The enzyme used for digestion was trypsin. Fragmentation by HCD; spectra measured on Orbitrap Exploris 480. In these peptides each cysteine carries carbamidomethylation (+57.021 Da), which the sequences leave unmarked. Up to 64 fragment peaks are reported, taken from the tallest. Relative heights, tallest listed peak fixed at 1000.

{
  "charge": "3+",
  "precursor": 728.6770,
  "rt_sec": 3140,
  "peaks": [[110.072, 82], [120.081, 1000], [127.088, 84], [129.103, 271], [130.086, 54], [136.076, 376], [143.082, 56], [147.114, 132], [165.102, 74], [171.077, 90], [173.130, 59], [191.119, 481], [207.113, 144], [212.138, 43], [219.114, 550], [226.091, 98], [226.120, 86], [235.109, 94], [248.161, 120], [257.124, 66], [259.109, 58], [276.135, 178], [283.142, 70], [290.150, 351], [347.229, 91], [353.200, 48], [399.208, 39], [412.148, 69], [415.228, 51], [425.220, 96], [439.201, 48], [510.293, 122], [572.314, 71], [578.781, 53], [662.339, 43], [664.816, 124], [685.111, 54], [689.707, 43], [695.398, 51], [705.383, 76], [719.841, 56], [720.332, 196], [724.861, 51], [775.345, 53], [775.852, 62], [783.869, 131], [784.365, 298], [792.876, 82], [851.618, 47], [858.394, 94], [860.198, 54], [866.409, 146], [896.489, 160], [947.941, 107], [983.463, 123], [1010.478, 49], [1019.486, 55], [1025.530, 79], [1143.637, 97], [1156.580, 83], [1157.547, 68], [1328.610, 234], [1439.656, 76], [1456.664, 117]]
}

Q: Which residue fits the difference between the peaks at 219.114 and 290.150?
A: Difference 71.036, in line with alanine (A) (residue mass 71.037).

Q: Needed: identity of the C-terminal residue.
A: Lysine, written K.

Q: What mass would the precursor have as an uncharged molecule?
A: It is 2183.009 Da, since (m/z − 1.00728) × 3 gives that value.

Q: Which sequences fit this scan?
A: FAAYFQQGDMESNGKYVTK (confident, 99%)

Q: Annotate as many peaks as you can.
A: 120.081 immonium F; 219.114 b(2); 191.119 a(2); 136.076 immonium Y; 290.150 b(3); 784.365 y(14)-NH3++; 129.103 y(1)-H2O; 1328.610 y(12); 720.332 y(13)-NH3++; 276.135 internal-FQ; 896.489 y(8); 866.409 y(15)++; 207.113 internal-AY-CO; 147.114 y(1); 783.869 y(14)-H2O++; 664.816 y(12)++; 983.463 y(17)++; 510.293 y(4); 248.161 y(2); 1456.664 y(13); 947.941 y(16)++; 235.109 internal-AY; 347.229 y(3); 1156.580 y(10); 792.876 y(14)++; 1025.530 y(9); 1439.656 y(13)-NH3; 257.124 internal-QQ; 143.082 internal-AA; 719.841 y(13)-H2O++; 130.086 y(1)-NH3; 578.781 y(10)++; 695.398 y(6); 1010.478 y(18)-NH3++; 439.201 internal-YFQ

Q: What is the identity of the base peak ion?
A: Ion immonium F is the peak at m/z 120.081: the immonium ion of phenylalanine.